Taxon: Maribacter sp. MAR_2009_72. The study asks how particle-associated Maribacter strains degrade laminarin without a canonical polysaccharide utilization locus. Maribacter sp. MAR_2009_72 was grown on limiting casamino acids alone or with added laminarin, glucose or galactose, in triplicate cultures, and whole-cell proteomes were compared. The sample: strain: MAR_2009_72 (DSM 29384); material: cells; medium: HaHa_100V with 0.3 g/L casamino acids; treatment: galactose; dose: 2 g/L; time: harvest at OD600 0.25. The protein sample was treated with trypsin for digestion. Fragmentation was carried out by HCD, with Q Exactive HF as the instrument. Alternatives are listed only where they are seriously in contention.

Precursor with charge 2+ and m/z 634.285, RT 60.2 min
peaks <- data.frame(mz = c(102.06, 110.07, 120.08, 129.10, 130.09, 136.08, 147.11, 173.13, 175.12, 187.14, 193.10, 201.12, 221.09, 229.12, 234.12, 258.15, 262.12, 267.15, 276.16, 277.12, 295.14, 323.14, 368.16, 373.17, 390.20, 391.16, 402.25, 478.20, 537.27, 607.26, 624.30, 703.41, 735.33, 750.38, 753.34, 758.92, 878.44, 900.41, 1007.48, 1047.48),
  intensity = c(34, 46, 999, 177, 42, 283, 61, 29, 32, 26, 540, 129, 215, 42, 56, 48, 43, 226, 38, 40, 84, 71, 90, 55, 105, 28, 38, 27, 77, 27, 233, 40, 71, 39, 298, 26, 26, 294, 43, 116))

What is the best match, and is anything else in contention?
GYFFESFNEK (0.99)

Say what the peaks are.
147.11 (y1 +K) | 276.16 (y2 +E) | 390.20 (y3 +N) | 537.27 (y4 +F) | 624.30 (y5 +S) | 753.34 (y6 +E) | 900.41 (y7 +F) | 1047.48 (y8 +F) | 221.09 (b2 +GY) | 368.16 (b3 +F) | 129.10 (y1-H2O) | 130.09 (y1-NH3) | 258.15 (y2-H2O) | 373.17 (y3-NH3) | 735.33 (y6-H2O) | 193.10 (a2) | 234.12 (FN-CO internal) | 262.12 (FN internal) | 267.15 (FF-CO internal) | 277.12 (FE internal) | 295.14 (FF internal) | 391.16 (FNE internal) | 478.20 (ESFN internal) | 102.06 (Imm-E) | 120.08 (Imm-F) | 136.08 (Imm-Y)

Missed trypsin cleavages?
No, none.